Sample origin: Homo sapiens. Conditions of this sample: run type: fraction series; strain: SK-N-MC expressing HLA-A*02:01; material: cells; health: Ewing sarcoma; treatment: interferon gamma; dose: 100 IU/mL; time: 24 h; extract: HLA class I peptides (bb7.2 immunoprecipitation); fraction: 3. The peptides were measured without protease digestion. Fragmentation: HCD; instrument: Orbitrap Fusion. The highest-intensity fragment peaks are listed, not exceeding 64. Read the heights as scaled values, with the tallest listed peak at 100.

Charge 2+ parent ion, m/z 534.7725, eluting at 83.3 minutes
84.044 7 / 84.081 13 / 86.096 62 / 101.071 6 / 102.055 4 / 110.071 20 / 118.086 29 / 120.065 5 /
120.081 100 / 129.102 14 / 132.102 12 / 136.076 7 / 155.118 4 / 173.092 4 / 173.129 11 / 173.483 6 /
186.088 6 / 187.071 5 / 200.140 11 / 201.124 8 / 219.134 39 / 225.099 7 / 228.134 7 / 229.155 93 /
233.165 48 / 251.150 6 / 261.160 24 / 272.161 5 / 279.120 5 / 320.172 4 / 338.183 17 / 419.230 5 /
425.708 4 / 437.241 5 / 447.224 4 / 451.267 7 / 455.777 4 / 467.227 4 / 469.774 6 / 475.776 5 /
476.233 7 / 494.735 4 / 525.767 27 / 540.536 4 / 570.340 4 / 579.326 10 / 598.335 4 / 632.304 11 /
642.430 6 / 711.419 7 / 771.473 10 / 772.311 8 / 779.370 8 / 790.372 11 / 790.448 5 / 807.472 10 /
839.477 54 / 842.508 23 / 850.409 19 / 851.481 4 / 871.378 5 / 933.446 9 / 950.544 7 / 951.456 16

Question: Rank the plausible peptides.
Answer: FLGEGQFATV, 0.99

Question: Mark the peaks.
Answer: 118.086 = y1 | 219.134 = y2 | 437.241 = y4 | 261.160 = b2 | 447.224 = b4 | 632.304 = b6 | 779.370 = b7 | 850.409 = b8 | 951.456 = b9 | 201.124 = y2-H2O | 272.161 = y3-H2O | 419.230 = y4-H2O | 790.372 = y8-H2O | 933.446 = b9-H2O | 233.165 = a2 | 525.767 = precursor-H2O^2 | 173.092 = AT internal | 186.088 = GQ internal | 187.071 = GE internal | 84.044 = imm. E-H2O | 86.096 = imm. L/I | 101.071 = imm. Q | 102.055 = imm. E | 120.081 = imm. F

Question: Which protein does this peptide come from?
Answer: Cyclin-dependent kinase 7 (CDK7, P50613), residues 17 to 26.

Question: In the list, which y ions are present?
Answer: y1, y2 and y4.

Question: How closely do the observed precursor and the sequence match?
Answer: Theoretical m/z 534.7717; mass error +1.6 ppm.